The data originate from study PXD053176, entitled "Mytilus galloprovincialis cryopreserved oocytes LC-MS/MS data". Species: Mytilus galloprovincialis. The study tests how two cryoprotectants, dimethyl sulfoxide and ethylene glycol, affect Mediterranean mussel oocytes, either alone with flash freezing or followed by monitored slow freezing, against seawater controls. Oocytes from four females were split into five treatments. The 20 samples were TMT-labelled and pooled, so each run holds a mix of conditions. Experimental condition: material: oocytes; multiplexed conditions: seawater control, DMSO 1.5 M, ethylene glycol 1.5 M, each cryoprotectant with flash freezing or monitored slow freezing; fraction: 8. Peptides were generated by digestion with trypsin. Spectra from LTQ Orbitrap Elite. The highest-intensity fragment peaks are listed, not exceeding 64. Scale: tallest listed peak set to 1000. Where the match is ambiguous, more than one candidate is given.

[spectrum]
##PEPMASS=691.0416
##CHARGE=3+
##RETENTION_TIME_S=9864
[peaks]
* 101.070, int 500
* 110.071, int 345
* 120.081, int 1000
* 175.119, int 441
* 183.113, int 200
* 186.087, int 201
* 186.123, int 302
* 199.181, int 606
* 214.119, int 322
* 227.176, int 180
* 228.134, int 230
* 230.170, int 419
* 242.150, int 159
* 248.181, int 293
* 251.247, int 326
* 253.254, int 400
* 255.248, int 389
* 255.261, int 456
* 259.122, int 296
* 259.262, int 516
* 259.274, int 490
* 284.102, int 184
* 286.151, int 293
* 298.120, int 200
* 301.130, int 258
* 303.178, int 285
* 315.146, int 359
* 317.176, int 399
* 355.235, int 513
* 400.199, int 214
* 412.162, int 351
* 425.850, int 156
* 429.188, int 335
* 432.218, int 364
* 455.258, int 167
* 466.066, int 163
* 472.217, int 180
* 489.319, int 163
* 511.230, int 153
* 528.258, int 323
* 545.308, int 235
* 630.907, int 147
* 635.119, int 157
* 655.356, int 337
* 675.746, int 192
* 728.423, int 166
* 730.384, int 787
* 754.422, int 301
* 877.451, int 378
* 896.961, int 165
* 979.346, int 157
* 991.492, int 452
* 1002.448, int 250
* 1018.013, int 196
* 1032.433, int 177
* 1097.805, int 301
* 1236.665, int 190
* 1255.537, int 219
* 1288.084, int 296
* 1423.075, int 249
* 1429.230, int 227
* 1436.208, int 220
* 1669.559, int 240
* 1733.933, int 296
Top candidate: LIQWNVVQVNFGQLEQR 99%
PTMs: none
Formula: C94H147N27O26
Intensity explained: 39%
Cleavages seen: 11 of 16
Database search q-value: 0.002
Organism: Mytilus galloprovincialis
Precursor neutral mass: 2070.103 Da
Matched peaks: 101.070 Imm-Q, 120.081 Imm-F, 175.119 y1, 199.181 a2, 227.176 b2, 286.151 y2-17, 303.178 y2, 355.235 b3, 400.199 int(WNV), 429.188 int(QWN), 432.218 y3, 528.258 int(QWNV), 545.308 y4, 655.356 b5, 730.384 y6, 754.422 b6, 877.451 y7, 991.492 y8